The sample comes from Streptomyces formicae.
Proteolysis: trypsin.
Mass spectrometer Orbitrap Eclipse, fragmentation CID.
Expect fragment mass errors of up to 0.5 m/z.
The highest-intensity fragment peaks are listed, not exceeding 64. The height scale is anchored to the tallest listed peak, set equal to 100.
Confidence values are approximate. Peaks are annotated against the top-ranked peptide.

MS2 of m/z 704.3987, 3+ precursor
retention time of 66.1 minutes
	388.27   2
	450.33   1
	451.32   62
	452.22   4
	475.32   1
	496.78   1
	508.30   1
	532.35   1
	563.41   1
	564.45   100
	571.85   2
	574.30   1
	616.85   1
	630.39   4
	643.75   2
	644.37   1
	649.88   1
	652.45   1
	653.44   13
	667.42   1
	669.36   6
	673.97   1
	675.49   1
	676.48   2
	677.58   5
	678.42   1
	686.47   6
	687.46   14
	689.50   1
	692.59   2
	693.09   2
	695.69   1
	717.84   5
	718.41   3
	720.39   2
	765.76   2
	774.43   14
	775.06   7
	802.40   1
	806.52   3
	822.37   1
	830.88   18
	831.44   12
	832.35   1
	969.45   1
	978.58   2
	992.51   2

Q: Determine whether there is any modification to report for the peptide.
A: Yes, this peptide has a TMTpro tag on the N-terminus and a TMTpro tag on K15.

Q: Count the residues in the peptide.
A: 15 residues.

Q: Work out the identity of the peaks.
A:
| m/z | ion |
|---|---|
| 451.32 | y1 |
| 564.45 | y2 |
| 677.58 | y3 |
| 806.52 | y4 |
| 653.44 | b11 2+ |
| 717.84 | b12 2+ |
| 830.88 | b14 2+ |
| 452.22 | y1 isotope |
| 678.42 | y3 isotope |

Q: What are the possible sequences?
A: [+304.2071]-TSAEVAEAGNAELIK[+304.2071] [99%]

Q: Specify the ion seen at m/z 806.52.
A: The ion at m/z 806.52 is y4, corresponding to the last 4 residues (ELIK), charge 1+.